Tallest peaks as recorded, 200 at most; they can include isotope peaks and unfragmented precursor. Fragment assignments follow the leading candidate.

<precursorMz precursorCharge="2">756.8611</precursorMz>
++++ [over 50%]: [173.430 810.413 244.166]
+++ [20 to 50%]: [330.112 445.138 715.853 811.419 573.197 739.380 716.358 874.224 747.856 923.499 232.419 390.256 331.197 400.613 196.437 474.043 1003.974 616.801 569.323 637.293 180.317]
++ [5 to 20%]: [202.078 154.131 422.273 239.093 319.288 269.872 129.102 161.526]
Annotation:
m/z 244.166: y2 +PK
m/z 331.197: y3 +S
m/z 739.380: y7
m/z 810.413: y8 +A
m/z 923.499: y9 +I
m/z 129.102: y1-H2O
m/z 330.112: b3-NH3
m/z 445.138: b4-NH3
m/z 573.197: b5-NH3
m/z 747.856: parent-H2O²⁺
m/z 811.419: y8 M+1
Hits:
1) QAM[Oxidation]DQIAGGFFSPK [fairly confident]
Modified residues: oxidation on M3; Calculated mass: 1511.7079 Da; Mass error: -0.1 ppm; Share of listed intensity explained: 45%; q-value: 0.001; Protein match: Alpha-1,4 glucan phosphorylase (pygma, A0A1S3L2W8); Observed mass: 1511.708 Da; Order not fixed by the main ion series: Q1-Q5, G8-F11, P13-K14

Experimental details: Salmon, beef fat and beetroot were mixed in 20% steps (21 mixtures), cooked repeatedly in ceramic vessels and the charred foodcrust was sampled after the 1st, 5th and 9th cooking and after 52 days of burial. Proteomics tested how well the recovered proteins reflect the food input. This deposit holds a few food reference runs and a foodcrust run. Digested with trypsin. Data were collected with HCD fragmentation on Orbitrap Fusion.